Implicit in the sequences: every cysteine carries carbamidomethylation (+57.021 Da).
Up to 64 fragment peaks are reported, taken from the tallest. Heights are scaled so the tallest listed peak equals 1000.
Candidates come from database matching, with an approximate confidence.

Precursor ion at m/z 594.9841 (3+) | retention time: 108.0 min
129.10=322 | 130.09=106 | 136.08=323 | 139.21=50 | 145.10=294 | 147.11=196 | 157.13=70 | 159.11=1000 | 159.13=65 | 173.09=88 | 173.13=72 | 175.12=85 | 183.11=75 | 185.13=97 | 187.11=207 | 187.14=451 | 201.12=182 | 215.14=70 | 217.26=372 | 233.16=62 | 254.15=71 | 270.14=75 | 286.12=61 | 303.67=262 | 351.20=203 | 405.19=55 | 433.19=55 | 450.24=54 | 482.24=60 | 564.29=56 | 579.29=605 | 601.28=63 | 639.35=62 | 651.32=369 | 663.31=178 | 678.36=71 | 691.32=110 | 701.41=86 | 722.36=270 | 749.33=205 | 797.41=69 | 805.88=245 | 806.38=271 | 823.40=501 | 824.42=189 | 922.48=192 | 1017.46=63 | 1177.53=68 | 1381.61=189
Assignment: IASLFTEVVTASNGFAR
How sure: 0.99
PTMs: none | Molecular formula: C80H127N21O25 | Calculated monoisotopic mass: 1781.9312 Da | Error: -0.4 ppm | Explained intensity: 22% | Cleavages seen: 7 of 16 | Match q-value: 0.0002 | Precursor neutral mass: 1781.930 Da | Residues the ladder does not order: I1-A2, S3-V8, N13-A16
Annotation: 157.13 a2, 175.12 y1, 185.13 b2, 254.15 b3-H2O, 564.29 y5, 651.32 y6, 722.36 y7, 806.38 y8-NH3, 823.40 y8, 922.48 y9

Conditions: Species of origin: Streptococcus mutans serotype C. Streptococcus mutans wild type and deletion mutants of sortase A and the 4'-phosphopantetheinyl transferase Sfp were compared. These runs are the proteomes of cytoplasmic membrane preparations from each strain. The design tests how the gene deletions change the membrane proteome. Conditions of this sample: material: cytoplasmic membrane; medium: Terleckyj defined medium; genotype: wild type. The proteins had been digested by trypsin. The experiment used Q Exactive HF as its mass spectrometer.